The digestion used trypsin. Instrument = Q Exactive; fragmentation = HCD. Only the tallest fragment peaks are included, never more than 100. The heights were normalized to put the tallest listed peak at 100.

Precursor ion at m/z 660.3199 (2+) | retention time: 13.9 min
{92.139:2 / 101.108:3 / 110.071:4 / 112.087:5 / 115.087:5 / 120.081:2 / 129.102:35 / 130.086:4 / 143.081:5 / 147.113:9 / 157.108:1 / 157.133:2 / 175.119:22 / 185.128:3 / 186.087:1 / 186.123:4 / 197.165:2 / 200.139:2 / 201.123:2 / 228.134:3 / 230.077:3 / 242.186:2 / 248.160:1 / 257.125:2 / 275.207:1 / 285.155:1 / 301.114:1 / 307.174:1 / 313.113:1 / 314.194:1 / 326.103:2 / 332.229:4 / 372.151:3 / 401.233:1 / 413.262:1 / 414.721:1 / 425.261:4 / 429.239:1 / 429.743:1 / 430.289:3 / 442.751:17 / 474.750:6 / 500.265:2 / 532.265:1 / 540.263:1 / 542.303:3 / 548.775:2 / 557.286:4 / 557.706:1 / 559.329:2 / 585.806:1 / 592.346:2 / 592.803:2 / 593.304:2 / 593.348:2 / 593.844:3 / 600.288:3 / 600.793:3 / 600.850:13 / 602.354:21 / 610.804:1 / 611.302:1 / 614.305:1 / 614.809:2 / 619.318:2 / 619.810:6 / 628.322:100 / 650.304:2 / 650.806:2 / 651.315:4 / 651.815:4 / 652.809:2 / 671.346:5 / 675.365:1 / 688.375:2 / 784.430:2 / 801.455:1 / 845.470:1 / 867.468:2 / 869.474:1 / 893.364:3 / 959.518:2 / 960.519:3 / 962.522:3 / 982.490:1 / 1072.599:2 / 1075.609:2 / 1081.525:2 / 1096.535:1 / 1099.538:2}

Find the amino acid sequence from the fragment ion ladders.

Precursor at m/z 660.3199 and 2+, hence neutral mass 1318.625 Da.

y ions: C-terminus first, starting mass water plus a proton (19.018):
y1 175.119: +156.101 = R
y3 430.289: +255.170 = possibly R + V
y4 559.329: +129.040 = E
y5 688.375: +129.046 = E
y6 801.455: +113.080 = L/I
Delta (MH+ - last y): 518.18 = an open gap

b series, N-terminal residue first, counted from a proton (1.007):
b2 143.081: +142.074 = a mass that would fit A + A
b3 257.125: +114.044 = N
b4 372.151: +115.026 = D

From b 372.151, y 801.455 and the neutral mass: 147.03 = M(+15.99)

These singly charged ions give only part of the sequence: {142.074}NDM[Oxidation]LEE{255.170}R. L stands for leucine or isoleucine, which have the same mass.

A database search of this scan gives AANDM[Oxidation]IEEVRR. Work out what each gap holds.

The gap of 142.074 is AA, calculated 142.074.
The gap of 255.170 is VR, calculated 255.170.
The peptide's calculated mass is 1318.630 Da.

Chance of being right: 90%
Peak identities:
112.087 Imm-R-NH3
115.087 a2
143.081 b2
157.108 y1-H2O
175.119 y1
257.125 b3
314.194 y2-NH3
372.151 b4
401.233 y6^2
413.262 y3-NH3
430.289 y3
442.751 y7-CH4SO^2
474.750 y7^2
500.265 y8-CH4SO^2
532.265 y8^2
542.303 y4-NH3
559.329 y4
628.322 precursor-CH4SO^2
651.315 precursor-H2O^2
651.815 precursor-NH3^2
671.346 y5-NH3
688.375 y5
784.430 y6-NH3
801.455 y6
1081.525 b10-CH4SO